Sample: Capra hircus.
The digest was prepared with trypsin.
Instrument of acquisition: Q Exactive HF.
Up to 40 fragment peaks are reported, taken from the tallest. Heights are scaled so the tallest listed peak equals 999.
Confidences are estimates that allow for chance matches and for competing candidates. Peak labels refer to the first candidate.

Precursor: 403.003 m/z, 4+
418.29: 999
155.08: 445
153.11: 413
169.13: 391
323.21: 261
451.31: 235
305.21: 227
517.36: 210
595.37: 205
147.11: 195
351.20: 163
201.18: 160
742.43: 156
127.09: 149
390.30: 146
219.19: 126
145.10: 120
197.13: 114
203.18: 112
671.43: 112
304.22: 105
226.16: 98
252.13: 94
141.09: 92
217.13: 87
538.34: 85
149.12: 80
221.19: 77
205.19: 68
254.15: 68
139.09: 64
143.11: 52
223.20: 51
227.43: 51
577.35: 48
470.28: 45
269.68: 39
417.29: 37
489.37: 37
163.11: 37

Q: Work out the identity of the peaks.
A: 451.31: y1 +K[iTRAQ8plex]; 538.34: y2 +S; 269.68: y2++; 595.37: y3 +G; 742.43: y4 +F; 418.29: b1 +[iTRAQ8plex]-L; 517.36: b2 +V; 671.43: b4 +PG; 577.35: y3-H2O; 390.30: a1; 489.37: a2; 351.20: int. VPGP; 305.21: whole tag

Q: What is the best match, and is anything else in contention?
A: [iTRAQ8plex]-LVPGPVFGSK[iTRAQ8plex]
How sure: 0.99

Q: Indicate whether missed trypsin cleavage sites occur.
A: No missed sites.

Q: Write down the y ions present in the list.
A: y1, y2, y3 and y4.